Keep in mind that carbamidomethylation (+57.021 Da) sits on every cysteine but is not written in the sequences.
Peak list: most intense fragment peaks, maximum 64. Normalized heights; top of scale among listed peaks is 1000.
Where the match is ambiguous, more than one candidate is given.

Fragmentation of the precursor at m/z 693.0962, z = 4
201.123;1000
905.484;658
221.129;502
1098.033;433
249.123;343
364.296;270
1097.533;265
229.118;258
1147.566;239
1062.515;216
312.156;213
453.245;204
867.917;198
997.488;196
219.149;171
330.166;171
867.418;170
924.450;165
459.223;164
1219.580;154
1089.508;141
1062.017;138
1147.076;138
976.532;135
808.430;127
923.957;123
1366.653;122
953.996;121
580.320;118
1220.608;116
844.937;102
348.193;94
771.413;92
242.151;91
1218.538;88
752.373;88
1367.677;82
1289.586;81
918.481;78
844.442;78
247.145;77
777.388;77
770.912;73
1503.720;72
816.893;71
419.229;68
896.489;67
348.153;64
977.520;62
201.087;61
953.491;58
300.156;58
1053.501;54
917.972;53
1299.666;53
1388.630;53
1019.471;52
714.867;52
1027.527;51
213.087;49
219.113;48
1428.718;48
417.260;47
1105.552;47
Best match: DITFVAEFLTEHFNEAPDLYNRK, probability 99%
Molecular formula: C127H185N31O39
Monoisotopic mass: 2768.3446 Da
Intensity explained: 74%
Protein's organism: Homo sapiens
Observed mass: 2768.356 Da
Identified fragments: y3 (417.260) | y4 (580.320) | y6 (808.430) | y7 (905.484) | y7^2 (453.245) | y8 (976.532) | y9 (1105.552) | y11 (1366.653) | y12 (1503.720) | y12^2 (752.373) | y13^2 (816.893) | y14^2 (867.418) | y15^2 (923.957) | y16^2 (997.488) | y17^2 (1062.017) | y18^2 (1097.533) | y19^2 (1147.076) | y20^2 (1220.608) | b2 (229.118) | b3 (330.166) | y17-NH3^2 (1053.501) | b3-H2O (312.156) | b4-H2O (459.223) | a2 (201.123) | AE internal (201.087) | PD internal (213.087) | FV-CO internal (219.149) | TF-CO internal (221.129) | FV internal (247.145) | TF internal (249.123) | VAE internal (300.156) | AEF internal (348.153) | TFV internal (348.193) | TFVA internal (419.229) | y14^2 13C (867.917) | y17^2 13C (1062.515) | y18^2 13C (1098.033)

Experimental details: Derived from Homo sapiens. The sample: strain: U2OS; treatment: untreated; time: 0 h; extract: His10-SUMO-2 conjugate purification (denaturing). enzyme=trypsin. Fragmentation technique: HCD.